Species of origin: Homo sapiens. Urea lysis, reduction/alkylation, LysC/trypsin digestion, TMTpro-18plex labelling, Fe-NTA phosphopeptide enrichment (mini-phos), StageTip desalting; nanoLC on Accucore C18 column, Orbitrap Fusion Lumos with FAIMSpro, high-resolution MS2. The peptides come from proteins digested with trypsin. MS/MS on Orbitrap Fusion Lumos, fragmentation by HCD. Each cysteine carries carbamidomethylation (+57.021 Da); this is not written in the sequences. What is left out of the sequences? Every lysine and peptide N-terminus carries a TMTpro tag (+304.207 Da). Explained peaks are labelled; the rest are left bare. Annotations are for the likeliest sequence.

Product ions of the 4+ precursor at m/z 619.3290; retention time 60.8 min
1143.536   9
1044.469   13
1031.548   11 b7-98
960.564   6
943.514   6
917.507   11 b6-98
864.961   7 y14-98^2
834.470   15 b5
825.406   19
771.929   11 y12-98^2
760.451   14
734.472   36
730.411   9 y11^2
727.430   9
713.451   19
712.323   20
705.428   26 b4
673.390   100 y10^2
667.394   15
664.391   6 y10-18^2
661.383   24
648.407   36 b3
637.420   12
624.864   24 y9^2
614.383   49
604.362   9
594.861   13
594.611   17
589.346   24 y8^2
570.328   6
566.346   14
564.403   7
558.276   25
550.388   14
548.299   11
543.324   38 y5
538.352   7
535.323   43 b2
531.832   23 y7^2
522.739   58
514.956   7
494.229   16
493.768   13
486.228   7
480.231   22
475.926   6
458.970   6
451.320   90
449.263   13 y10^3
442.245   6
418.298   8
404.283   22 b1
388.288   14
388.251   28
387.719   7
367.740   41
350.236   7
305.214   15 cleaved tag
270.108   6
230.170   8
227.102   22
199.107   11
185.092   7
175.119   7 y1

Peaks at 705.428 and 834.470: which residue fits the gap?
Delta = 129.042; match: glutamate (E) (residue mass 129.043).

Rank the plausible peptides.
VMLGET(+79.97)NPADSKPGTIR [0.99]

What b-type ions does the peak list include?
b1, b2, b3, b4 and b5.

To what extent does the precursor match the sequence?
Computed m/z 619.3297, giving -1.1 ppm error.

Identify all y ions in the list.
y1, y5, y7, y8, y9, y10 and y11.